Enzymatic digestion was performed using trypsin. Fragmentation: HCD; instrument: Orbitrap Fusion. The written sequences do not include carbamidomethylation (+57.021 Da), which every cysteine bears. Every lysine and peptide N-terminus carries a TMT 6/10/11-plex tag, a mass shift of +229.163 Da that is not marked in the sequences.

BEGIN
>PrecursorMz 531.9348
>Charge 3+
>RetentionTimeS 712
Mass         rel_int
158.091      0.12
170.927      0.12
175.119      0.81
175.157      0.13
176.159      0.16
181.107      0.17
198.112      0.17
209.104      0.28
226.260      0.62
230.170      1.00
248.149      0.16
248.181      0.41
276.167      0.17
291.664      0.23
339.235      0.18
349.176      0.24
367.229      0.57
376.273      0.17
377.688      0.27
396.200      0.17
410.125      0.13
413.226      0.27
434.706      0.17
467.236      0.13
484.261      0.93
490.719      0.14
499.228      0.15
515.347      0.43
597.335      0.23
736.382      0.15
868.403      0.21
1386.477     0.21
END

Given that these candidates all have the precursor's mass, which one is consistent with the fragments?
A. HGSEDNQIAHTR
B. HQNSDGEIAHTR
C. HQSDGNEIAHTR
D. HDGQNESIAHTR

HQSDGNEIAHTR, candidate C. The number of matched b and y ions is 6 for A, 9 for B, 12 for C and 6 for D.

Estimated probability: 99%
Ion assignments: 158.091 = y(1)-NH3; 175.119 = y(1); 181.107 = AH-CO internal; 198.112 = y(3)-H2O^2+; 209.104 = AH internal; 230.170 = whole tag; 248.149 = b(2)^2+; 276.167 = y(2); 291.664 = b(3)^2+; 339.235 = a(1); 349.176 = b(4)^2+; 367.229 = b(1); 377.688 = b(5)^2+; 396.200 = y(3)-NH3; 413.226 = y(3); 434.706 = b(6)^2+; 467.236 = y(4)-NH3; 484.261 = y(4); 490.719 = b(7)-NH3^2+; 499.228 = b(7)^2+; 868.403 = b(6)